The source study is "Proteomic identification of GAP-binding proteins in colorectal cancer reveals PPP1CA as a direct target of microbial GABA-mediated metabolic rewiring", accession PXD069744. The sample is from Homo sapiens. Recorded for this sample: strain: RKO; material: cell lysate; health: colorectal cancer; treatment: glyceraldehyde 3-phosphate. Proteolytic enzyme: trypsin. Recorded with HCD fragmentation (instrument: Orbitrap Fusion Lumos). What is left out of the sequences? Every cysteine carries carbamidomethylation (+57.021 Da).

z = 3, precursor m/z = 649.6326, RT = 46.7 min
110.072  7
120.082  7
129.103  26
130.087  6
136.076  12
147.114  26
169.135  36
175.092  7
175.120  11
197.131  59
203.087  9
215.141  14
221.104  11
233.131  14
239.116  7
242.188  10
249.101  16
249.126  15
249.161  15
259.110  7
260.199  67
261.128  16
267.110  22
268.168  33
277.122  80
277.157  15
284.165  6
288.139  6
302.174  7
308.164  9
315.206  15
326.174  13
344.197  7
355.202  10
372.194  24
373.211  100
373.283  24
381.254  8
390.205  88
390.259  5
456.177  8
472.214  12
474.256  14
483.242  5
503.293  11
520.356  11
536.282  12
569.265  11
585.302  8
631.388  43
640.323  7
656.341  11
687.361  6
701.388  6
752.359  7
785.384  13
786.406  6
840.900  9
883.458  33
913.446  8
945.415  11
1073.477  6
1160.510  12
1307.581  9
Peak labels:
y1 +R 175.120
y3 +HC 472.214
y4 +I 585.302
y5 +A 656.341
y6 +Q(deam) 785.384
y7 +C 945.415
y8 +Q 1073.477
y9 +S 1160.510
y10 +F 1307.581
y13^2 +PYL 840.900
b2 +EH 267.110
b5 +PYL 640.323
b2-18 249.101
a2 239.116
immonium H 110.072
immonium F 120.082
immonium Y 136.076
Possible peptides:
  EHPYLFSQCQ(deam)AIHCR (prob. 0.99)
Calculated mass: 1945.8563 Da
Precursor error: +10.1 ppm
Intensity explained: 16%
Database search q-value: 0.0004
Protein match: Leukotriene A-4 hydrolase (LTA4H, P09960)
Location: 128-142
Protein's organism: Homo sapiens
Neutral mass: 1945.876 Da
Stretches of unproven order: E1-H2, P3-L5, H13-C14